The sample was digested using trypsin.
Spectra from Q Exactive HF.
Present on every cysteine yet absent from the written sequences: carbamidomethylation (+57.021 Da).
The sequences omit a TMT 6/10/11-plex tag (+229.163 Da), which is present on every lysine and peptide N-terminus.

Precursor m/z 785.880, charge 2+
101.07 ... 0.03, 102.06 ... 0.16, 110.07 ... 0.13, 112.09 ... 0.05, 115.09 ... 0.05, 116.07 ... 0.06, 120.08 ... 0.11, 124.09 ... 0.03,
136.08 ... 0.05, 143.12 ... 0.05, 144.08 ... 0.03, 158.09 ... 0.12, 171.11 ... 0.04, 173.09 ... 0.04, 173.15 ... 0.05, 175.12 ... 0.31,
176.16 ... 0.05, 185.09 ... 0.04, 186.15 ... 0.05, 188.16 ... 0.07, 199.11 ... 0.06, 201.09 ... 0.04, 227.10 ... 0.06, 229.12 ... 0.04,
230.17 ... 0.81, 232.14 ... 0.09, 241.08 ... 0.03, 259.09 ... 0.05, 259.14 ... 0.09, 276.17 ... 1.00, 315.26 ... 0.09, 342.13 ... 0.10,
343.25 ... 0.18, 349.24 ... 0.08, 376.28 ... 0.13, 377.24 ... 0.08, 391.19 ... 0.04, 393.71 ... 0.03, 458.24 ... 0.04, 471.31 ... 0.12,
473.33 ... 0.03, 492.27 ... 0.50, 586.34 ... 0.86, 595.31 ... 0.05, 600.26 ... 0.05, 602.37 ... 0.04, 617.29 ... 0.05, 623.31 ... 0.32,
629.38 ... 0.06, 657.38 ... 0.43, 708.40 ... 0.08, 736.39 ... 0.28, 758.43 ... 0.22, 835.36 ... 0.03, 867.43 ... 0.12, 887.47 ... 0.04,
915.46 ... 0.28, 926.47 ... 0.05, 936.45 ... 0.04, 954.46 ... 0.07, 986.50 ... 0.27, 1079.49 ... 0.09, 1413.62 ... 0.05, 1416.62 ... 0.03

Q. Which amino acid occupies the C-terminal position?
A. R, that is, arginine.

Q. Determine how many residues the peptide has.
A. Residue count: 11.

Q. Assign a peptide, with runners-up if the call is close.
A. FDMLMSPEDTR, very high

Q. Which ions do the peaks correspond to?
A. imm(E) = 102.06 | imm(R-17) = 112.09 | imm(F) = 120.08 | y1-17 = 158.09 | y1 = 175.12 | intact tag = 230.17 | y2-17 = 259.14 | y2 = 276.17 | internal PED = 342.13 | a1 = 349.24 | b1 = 377.24 | y3 = 391.19 | b2 = 492.27 | a3 = 595.31 | y5-17 = 600.26 | y5 = 617.29 | b3 = 623.31 | a4 = 708.40 | b4 = 736.39 | y7 = 835.36 | b5 = 867.43 | a6 = 926.47 | b6-18 = 936.45 | b6 = 954.46 | y9 = 1079.49

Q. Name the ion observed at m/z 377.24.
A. Peak m/z 377.24 -> b1: the first residue (F), charge 1+.

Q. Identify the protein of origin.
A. Leucine-rich repeat-containing protein 20 (Lrrc20, Q8CI70), residues 170 to 180.